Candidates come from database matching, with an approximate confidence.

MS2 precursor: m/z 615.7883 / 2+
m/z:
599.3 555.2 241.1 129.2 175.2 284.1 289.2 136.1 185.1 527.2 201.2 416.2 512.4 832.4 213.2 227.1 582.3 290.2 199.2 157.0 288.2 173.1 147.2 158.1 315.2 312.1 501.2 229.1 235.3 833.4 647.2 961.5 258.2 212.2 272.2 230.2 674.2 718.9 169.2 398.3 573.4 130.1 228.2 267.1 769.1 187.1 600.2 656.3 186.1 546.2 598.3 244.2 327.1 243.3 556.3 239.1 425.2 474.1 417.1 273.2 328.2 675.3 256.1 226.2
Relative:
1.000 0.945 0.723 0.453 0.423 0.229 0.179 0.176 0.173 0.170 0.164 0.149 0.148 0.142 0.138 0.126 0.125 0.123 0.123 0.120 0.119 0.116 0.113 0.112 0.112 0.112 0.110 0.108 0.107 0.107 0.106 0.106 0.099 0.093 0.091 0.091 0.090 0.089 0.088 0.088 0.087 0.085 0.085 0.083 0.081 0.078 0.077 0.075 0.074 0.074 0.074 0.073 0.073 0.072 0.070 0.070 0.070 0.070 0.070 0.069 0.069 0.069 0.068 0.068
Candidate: KDT[Phospho]SSGLRMR, 75%; KDTS[Phospho]SGLRMR, 15%; KDTSS[Phospho]GLRMR, 10%
Precursor neutral mass: 1229.562 Da
Ions assigned (top candidate): 175.2 y1, 244.2 b2, 425.2 b3, 512.4 b4, 599.3 b5, 656.3 b6, 288.2 y2-H2O, 289.2 y2-NH3, 226.2 b2-H2O, 227.1 b2-NH3, 327.1 b3-H3PO4, 501.2 b5-H3PO4, 582.3 b5-NH3, 600.2 b5 M+1

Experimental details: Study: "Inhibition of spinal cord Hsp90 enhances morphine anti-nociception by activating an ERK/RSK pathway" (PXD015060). Species: Mus musculus. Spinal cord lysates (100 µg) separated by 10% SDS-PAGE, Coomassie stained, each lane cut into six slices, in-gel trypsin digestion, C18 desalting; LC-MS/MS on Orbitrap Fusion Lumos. Sample conditions: material: spinal cord lysate; extract: SDS-PAGE gel slice, in-gel trypsin digest. Spectra were acquired on Orbitrap Fusion Lumos. Fragment masses are of low resolution, good to about 0.5 m/z.